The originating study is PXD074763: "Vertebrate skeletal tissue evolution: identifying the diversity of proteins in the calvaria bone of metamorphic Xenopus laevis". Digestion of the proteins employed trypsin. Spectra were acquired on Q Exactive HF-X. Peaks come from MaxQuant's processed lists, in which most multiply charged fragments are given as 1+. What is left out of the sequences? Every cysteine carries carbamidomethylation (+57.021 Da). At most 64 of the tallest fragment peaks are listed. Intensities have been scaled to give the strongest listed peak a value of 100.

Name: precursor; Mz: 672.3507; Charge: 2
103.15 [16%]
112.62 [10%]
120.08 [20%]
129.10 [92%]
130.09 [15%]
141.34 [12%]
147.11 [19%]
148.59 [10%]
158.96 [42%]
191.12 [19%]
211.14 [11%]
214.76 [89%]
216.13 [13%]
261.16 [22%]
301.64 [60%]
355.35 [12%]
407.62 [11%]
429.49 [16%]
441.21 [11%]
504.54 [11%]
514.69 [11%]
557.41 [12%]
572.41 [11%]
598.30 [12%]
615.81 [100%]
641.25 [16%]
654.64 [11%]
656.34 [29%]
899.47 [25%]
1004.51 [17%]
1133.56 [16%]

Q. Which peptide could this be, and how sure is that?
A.
1) LPEGYKPNPSNK: 0.99

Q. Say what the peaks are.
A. 147.11 -> y1 | 261.16 -> y2 | 656.34 -> y6 | 1004.51 -> y9 | 1133.56 -> y10 | 615.81 -> y11(2+) | 211.14 -> b2 | 129.10 -> y1-H2O | 130.09 -> y1-NH3